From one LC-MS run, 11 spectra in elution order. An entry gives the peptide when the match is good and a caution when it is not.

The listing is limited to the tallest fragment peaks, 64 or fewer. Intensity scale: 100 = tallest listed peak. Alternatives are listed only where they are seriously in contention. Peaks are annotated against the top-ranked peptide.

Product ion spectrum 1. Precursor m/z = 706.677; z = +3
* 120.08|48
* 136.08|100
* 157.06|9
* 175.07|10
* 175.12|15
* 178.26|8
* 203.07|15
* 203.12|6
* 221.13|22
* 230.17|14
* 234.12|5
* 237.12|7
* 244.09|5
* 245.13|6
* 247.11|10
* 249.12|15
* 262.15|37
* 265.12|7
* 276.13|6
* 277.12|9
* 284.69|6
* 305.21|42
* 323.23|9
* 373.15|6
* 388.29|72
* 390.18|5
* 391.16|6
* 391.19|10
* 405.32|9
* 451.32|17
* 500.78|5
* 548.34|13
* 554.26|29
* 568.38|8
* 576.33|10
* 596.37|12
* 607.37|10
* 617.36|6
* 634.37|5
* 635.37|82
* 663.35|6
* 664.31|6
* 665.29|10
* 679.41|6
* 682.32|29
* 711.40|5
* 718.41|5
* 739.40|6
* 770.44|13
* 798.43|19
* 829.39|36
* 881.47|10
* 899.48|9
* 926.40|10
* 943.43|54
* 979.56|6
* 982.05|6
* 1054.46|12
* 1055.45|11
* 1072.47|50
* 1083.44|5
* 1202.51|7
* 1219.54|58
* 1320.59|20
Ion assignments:
- Imm-F, 120.08
- Imm-Y, 136.08
- a2, 175.07
- y1, 175.12
- b2, 203.07
- int TF-CO, 221.13
- int YT-CO, 237.12
- int EN, 244.09
- y2-NH3, 245.13
- int YT-H2O, 247.11
- int TF, 249.12
- y2, 262.15
- int YT, 265.12
- int FQ, 276.13
- int FE, 277.12
- cleaved tag, 305.21
- int FEN-H2O, 373.15
- int NFQ, 390.18
- int FEN, 391.16
- y3, 391.19
- int DK[TMTpro], 548.34
- y4, 554.26
- int K[TMTpro]Y-CO, 568.38
- int K[TMTpro]Y, 596.37
- a3, 607.37
- b3-H2O, 617.36
- b3, 635.37
- y5-H2O, 664.31
- y5-NH3, 665.29
- y5, 682.32
- int DK[TMTpro]Y, 711.40
- a4, 770.44
- b4, 798.43
- y6, 829.39
- b5-H2O, 881.47
- b5, 899.48
- y7-NH3, 926.40
- y7, 943.43
- y8-H2O, 1054.46
- y8-NH3, 1055.45
- y8, 1072.47
- y9-NH3, 1202.51
- y9, 1219.54
- y10, 1320.59
Best match: SDK[TMTpro]YTFENFQYESR (prob. 0.99)
Modifications: a TMTpro tag on K3; Chemical formula: C89[13C]7H137N21[15N]2O31; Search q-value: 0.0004; Protein: Myozenin-2 (Myoz2, Q9JJW5); Protein positions: 65-78; Species: Mus musculus

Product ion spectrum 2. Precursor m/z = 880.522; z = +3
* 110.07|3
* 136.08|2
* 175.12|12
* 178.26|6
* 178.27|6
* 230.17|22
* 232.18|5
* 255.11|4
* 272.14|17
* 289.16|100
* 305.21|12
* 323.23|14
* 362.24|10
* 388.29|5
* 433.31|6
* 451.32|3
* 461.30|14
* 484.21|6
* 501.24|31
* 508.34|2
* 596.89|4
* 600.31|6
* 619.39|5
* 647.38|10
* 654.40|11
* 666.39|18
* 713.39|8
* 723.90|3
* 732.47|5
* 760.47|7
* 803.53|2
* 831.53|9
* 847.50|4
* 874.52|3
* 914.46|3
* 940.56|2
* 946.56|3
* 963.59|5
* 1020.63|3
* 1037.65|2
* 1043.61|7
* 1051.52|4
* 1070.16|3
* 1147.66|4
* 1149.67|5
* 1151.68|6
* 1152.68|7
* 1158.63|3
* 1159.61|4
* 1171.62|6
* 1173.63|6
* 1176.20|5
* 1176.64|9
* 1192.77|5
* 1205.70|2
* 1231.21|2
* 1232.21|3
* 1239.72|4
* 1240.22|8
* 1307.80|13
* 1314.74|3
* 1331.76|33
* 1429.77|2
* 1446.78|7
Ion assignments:
- y1, 175.12
- y2-NH3, 272.14
- y2, 289.16
- cleaved tag, 305.21
- b1, 362.24
- a2, 433.31
- b2, 461.30
- y4-NH3, 484.21
- y4, 501.24
- b5++, 596.89
- y5, 600.31
- a3, 619.39
- b3, 647.38
- b6++, 654.40
- y9++, 666.39
- y6, 713.39
- y10++, 723.90
- b4, 760.47
- int WLK[TMTpro]N[Deamidated], 847.50
- prec-NH3+++, 874.52
- b9++, 963.59
- b5, 1192.77
- b6, 1307.80
- y9-NH3, 1314.74
- y9, 1331.76
- y10-NH3, 1429.77
- y10, 1446.78
Best match: [TMTpro]-GVWLK[TMTpro]N[Deamidated]GK[TMTpro]ELVPDNR isolated at M+1 (prob. 0.90)
Modifications: a TMTpro tag on the N-terminus, a TMTpro tag on K5, deamidation on N6 and a TMTpro tag on K8; Chemical formula: C101[13C]21H199N25[15N]6O32; Protein: Myosin-binding protein C, cardiac-type (Mybpc3, O70468); Protein positions: 571-585; Species: Mus musculus

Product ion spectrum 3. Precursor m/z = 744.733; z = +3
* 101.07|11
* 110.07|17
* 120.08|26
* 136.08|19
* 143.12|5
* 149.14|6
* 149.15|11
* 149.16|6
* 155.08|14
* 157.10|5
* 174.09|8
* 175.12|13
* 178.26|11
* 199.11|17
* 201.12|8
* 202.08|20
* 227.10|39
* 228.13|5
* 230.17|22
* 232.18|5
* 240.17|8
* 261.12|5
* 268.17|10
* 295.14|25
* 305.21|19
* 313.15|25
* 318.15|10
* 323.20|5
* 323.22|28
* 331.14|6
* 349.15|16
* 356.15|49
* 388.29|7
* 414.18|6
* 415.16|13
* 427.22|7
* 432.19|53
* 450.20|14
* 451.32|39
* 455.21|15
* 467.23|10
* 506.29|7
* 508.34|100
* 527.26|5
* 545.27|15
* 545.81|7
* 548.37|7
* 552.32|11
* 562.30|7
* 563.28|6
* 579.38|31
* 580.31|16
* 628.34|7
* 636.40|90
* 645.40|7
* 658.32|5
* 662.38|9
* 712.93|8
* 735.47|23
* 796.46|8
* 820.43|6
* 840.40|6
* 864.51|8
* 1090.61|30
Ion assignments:
- Imm-Q, 101.07
- Imm-F, 120.08
- int PG, 155.08
- int VG, 157.10
- a2, 174.09
- int PE-CO, 199.11
- b2, 202.08
- int PE, 227.10
- int VGA, 228.13
- int PGI, 268.17
- int PSQ-H2O, 295.14
- cleaved tag, 305.21
- int PSQ, 313.15
- b3-H2O, 331.14
- b3, 349.15
- int PEE, 356.15
- b4-H2O, 432.19
- b4, 450.20
- y1, 451.32
- int PEEV, 455.21
- int PSQPG, 467.23
- y2, 508.34
- b5-H2O, 545.27
- y8++, 545.81
- b5, 563.28
- y3, 579.38
- int PSQPGI, 580.31
- y4, 636.40
- y5, 735.47
- y6, 864.51
- y8, 1090.61
Best match: NSFTIPSQPGIPEEVGAGK[TMTpro] (prob. 0.99)
Modifications: a TMTpro tag on K19; Chemical formula: C93[13C]7H159N23[15N]2O32; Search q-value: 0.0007; Protein: Titin (Ttn, A2ASS6); Protein positions: 31024-31042; Species: Mus musculus

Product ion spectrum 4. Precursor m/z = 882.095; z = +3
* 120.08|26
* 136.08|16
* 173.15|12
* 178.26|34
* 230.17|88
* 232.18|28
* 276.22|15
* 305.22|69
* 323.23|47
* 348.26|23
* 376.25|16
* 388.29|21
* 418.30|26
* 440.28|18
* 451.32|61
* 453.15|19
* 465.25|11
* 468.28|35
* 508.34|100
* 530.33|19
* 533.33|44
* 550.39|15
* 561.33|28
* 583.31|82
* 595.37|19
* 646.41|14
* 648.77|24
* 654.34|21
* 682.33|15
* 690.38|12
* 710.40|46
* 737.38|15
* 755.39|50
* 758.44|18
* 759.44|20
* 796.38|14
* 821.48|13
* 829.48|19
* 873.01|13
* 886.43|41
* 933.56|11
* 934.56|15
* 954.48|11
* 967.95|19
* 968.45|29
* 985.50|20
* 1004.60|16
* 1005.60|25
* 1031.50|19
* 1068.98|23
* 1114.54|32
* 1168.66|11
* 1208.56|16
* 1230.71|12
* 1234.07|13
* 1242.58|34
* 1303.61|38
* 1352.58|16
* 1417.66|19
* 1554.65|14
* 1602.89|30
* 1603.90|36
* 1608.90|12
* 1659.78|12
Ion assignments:
- Imm-Y, 136.08
- cleaved tag, 305.22
- a1, 440.28
- y1, 451.32
- b1, 468.28
- y2, 508.34
- b2, 583.31
- b3, 654.34
- y4, 710.40
- b4-H2O, 737.38
- b4, 755.39
- b5, 886.43
- b6, 985.50
- y16++, 1031.50
- b7, 1114.54
- y9, 1303.61
- y10, 1417.66
- y12, 1659.78
Best match: [TMTpro]-YDATMVEINPMVEDSDGK[TMTpro] and a sodium ion in place of a proton (+21.982 Da), position not fixed by the fragments (prob. 0.90)
Protein: Succinate--CoA ligase [ADP-forming] subunit beta, mitochondrial (Sucla2, Q9Z2I9); Protein positions: 250-267; Species: Mus musculus

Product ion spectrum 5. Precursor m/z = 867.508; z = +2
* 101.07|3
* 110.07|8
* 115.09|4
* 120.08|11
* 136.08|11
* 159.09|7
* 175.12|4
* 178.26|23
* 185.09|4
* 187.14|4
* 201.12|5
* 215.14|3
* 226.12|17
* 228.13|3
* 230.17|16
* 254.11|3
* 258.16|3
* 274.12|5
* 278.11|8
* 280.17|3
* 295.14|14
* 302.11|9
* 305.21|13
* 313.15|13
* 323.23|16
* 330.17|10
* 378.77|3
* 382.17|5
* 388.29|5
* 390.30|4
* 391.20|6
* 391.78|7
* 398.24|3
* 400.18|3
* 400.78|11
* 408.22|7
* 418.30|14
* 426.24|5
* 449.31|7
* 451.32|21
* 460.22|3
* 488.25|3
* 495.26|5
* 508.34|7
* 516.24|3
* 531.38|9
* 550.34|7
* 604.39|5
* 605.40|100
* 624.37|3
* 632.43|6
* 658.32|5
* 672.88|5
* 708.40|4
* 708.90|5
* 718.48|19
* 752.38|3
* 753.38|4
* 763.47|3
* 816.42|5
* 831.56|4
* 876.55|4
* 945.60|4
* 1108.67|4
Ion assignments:
- Imm-Q, 101.07
- Imm-Y, 136.08
- b2, 201.12
- b3-H2O, 280.17
- int SPQ-H2O, 295.14
- cleaved tag, 305.21
- int SPQ, 313.15
- int IYN, 391.20
- a4, 398.24
- int SPQS, 400.18
- b4-H2O, 408.22
- b4, 426.24
- y1, 451.32
- b5-H2O, 495.26
- y2, 508.34
- y3, 605.40
- y4, 718.48
- y5, 831.56
- y6, 945.60
- y7, 1108.67
Best match: LSPQSIYNLLPGK[TMTpro] (prob. 0.99)
Modifications: a TMTpro tag on K13; Chemical formula: C74[13C]7H133N17[15N]2O22; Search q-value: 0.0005; Protein: Pregnancy zone protein (Pzp, Q61838); Protein positions: 612-624; Species: Mus musculus

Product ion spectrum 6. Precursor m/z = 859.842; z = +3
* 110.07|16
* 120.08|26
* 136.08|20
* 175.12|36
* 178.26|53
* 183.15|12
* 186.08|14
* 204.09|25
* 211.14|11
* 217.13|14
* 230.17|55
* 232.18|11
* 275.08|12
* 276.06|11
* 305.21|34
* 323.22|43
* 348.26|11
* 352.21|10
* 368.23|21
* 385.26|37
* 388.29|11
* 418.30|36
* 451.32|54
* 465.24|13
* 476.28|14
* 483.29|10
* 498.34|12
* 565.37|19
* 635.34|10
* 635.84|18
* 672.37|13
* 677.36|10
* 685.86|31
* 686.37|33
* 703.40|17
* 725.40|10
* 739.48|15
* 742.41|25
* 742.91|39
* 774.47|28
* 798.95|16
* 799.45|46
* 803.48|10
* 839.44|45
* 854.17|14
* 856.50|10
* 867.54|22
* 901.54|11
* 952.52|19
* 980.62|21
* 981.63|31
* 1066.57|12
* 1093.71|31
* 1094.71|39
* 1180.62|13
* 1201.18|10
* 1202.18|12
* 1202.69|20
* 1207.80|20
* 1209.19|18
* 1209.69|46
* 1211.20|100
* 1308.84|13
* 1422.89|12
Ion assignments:
- y1, 175.12
- cleaved tag, 305.21
- y3-NH3, 368.23
- y3, 385.26
- b1, 465.24
- int ILQQ, 483.29
- y4, 498.34
- b5++, 635.34
- b5++ isotope, 635.84
- b6++, 685.86
- b6++ isotope, 686.37
- y6, 739.48
- b7++, 742.41
- b7++ isotope, 742.91
- b8++, 798.95
- b8++ isotope, 799.45
- y7, 867.54
- y8, 980.62
- y8 isotope, 981.63
- y9, 1093.71
- y9 isotope, 1094.71
Best match: [TMTpro]-C[Carbamidomethyl]K[TMTpro]EENTIILQQLLPLR isolated at M+1 (prob. 0.90)
Modifications: a TMTpro tag on the N-terminus, carbamidomethylation on C1 and a TMTpro tag on K2; Chemical formula: C102[13C]14H200N26[15N]4O32S; Protein: Neurolysin, mitochondrial (Nln, Q91YP2); Protein positions: 272-287; Species: Mus musculus

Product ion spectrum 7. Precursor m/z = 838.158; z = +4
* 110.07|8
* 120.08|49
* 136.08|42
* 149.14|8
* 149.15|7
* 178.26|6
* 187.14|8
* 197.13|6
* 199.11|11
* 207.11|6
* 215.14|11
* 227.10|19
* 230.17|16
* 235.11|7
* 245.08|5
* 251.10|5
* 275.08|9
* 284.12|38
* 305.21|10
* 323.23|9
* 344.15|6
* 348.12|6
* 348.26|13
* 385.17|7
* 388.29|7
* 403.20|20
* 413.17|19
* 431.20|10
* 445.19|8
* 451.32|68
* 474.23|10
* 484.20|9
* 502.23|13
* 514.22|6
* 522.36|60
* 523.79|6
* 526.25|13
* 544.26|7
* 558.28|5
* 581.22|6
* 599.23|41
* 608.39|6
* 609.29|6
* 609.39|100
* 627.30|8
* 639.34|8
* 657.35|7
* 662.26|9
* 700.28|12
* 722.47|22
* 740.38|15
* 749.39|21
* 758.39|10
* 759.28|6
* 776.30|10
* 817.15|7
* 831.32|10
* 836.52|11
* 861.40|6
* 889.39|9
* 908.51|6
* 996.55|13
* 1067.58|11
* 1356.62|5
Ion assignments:
- Imm-F, 120.08
- Imm-Y, 136.08
- a2, 187.14
- b2-H2O, 197.13
- int TP, 199.11
- int SF-CO, 207.11
- b2, 215.14
- int PE, 227.10
- int SF, 235.11
- int DE, 245.08
- int YS, 251.10
- int C[Carbamidomethyl]N, 275.08
- int PAD, 284.12
- cleaved tag, 305.21
- int IDD, 344.15
- int TPAD, 385.17
- int PADE, 413.17
- int PEGF, 431.20
- int TIDD, 445.19
- y1, 451.32
- int PADEA, 484.20
- int PEGFA, 502.23
- y2, 522.36
- b5, 558.28
- int PADEAD, 599.23
- y3, 609.39
- b6-H2O, 639.34
- b6, 657.35
- int PEGFAC[Carbamidomethyl], 662.26
- y4, 722.47
- b7-H2O, 740.38
- y11++, 749.39
- b7, 758.39
- y5, 836.52
- y6, 996.55
- y7, 1067.58
- b13, 1356.62
Best match: LTIDDVTPADEADYSFVPEGFAC[Carbamidomethyl]NLSAK[TMTpro] (prob. 0.90)
Modifications: carbamidomethylation on C23 and a TMTpro tag on K28; Chemical formula: C142[13C]7H226N32[15N]2O51S; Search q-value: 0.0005; Protein: Myosin-binding protein C, cardiac-type (Mybpc3, O70468); Protein positions: 597-624; Species: Mus musculus

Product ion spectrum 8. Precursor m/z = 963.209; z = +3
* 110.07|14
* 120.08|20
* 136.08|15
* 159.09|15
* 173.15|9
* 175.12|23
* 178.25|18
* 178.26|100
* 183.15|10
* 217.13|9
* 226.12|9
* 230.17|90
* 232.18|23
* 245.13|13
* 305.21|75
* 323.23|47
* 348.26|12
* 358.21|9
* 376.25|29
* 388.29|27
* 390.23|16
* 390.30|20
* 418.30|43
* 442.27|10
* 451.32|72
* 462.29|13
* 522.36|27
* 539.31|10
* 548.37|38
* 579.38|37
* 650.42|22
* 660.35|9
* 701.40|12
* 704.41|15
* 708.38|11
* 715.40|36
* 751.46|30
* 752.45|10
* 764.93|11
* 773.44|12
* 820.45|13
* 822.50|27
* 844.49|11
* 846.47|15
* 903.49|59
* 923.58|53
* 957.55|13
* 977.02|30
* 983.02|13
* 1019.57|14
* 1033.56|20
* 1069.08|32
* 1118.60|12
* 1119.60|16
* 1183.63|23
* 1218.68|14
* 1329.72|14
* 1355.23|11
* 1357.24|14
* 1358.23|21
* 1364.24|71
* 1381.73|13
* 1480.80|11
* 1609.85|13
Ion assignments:
- Imm-F, 120.08
- Imm-Y, 136.08
- cleaved tag, 305.21
- a1, 348.26
- b1, 376.25
- y1, 451.32
- b3++, 462.29
- y2, 522.36
- y3, 579.38
- y4, 650.42
- b7++, 715.40
- y5, 751.46
- b8++, 764.93
- y6, 822.50
- b9++, 846.47
- b10++, 903.49
- b3, 923.58
- b11++, 977.02
- y15++, 983.02
- b12++, 1033.56
- b13++, 1069.08
- b14++, 1119.60
- b16++, 1183.63
- y12, 1609.85
Best match: [TMTpro]-AK[TMTpro]DINQEVYNFLATAGAK[TMTpro], carrying a sodium ion in place of a proton (+21.982 Da) at an undetermined site (prob. 0.90)
Protein: Aconitate hydratase, mitochondrial (Aco2, Q99KI0); Protein positions: 143-160; Species: Mus musculus

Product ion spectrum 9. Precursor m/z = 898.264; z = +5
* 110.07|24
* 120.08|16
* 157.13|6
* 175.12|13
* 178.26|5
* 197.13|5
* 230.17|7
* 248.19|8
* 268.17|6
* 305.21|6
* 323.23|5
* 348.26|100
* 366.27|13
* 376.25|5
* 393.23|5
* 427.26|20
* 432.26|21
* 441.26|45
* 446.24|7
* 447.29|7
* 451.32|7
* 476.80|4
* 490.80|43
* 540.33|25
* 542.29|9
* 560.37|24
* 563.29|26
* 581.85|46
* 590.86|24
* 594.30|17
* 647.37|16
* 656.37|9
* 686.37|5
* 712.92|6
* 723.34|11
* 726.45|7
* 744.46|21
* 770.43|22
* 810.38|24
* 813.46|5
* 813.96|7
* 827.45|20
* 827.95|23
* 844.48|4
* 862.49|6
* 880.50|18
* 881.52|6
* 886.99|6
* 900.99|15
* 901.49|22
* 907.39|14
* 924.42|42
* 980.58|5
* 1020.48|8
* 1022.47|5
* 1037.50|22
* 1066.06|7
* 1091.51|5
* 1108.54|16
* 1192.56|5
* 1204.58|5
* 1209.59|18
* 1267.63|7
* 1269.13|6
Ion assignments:
- Imm-H, 110.07
- Imm-F, 120.08
- y1, 175.12
- cleaved tag, 305.21
- a1, 348.26
- b1, 376.25
- y3, 393.23
- b6-H2O++, 432.26
- b6++, 441.26
- b2, 447.29
- b7++, 490.80
- b8++, 540.33
- b3, 560.37
- int PTNLH, 563.29
- b9-H2O++, 581.85
- b9++, 590.86
- y5, 594.30
- b10-H2O++, 647.37
- b10++, 656.37
- b11++, 712.92
- y6, 723.34
- b5-H2O, 726.45
- b5, 744.46
- b12++, 770.43
- y7, 810.38
- b13++, 827.45
- b13++ isotope, 827.95
- b6, 881.52
- b14++, 900.99
- b14++ isotope, 901.49
- y8-NH3, 907.39
- y8, 924.42
- b7, 980.58
- y9-NH3, 1020.48
- y9, 1037.50
- y10-NH3, 1091.51
- y10, 1108.54
- y11-NH3, 1192.56
- y11, 1209.59
Best match: [TMTpro]-AALPSHVVTMLDNFPTNLHPM[Oxidation]SQLSAAITALNSESNFAR isolated at M+1 (prob. 0.80) / [TMTpro]-AALPSHVVTMLDNFPTN[Deamidated]LHPM[Oxidation]SQLSAAITALNSESNFAR (prob. 0.05)
Protein: Citrate synthase, mitochondrial (Cs, Q9CZU6); Protein positions: 145-183; Species: Mus musculus

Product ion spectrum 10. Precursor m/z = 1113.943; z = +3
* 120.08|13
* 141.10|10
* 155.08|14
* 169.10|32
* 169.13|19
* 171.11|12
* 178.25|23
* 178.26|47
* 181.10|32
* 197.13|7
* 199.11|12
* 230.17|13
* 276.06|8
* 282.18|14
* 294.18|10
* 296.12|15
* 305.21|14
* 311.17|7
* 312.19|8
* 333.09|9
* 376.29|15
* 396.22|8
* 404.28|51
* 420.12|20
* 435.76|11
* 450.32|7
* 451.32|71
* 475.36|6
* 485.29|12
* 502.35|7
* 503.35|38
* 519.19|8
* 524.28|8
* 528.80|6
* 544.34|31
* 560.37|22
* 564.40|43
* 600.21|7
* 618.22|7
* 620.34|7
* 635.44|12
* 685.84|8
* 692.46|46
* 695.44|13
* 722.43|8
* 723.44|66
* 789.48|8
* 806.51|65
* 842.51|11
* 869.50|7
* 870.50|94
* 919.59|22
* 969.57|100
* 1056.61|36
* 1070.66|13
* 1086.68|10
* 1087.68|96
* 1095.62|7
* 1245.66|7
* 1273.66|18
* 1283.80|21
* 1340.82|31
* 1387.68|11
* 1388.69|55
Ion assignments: nothing assigned
Best match: unknown

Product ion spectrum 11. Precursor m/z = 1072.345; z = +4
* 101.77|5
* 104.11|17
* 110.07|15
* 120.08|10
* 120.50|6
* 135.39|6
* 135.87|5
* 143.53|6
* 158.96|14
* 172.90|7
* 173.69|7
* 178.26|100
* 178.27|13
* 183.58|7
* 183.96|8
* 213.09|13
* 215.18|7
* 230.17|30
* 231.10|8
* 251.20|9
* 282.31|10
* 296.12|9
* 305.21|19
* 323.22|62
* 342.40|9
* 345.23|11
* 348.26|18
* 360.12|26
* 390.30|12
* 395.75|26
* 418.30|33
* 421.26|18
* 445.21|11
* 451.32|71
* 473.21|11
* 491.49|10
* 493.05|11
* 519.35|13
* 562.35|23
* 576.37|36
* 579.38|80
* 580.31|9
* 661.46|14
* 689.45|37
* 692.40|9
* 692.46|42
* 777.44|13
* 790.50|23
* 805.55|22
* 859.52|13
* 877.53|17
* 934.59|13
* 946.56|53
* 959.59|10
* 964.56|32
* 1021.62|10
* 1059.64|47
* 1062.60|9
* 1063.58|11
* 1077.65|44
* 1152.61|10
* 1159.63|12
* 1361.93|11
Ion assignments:
- Imm-H, 110.07
- Imm-F, 120.08
- cleaved tag, 305.21
- a1, 390.30
- b1, 418.30
- int ILGH, 421.26
- b2, 519.35
- b3, 576.37
- a4, 661.46
- b4, 689.45
- b5, 790.50
- b6-H2O, 859.52
- b6, 877.53
- b7-H2O, 946.56
- b7, 964.56
- b8-H2O, 1059.64
- b8, 1077.65
Best match: [TMTpro]-LTGLTSSIPDMILGHLFSQEELSGNSELIQK[TMTpro]YR isolated at M+1 (prob. 0.80)

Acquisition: Sample source (organism): Mus musculus. Recorded for this sample: material: heart. Enzyme used for proteolysis: trypsin. Fragmentation by HCD; spectra measured on Orbitrap Fusion Lumos.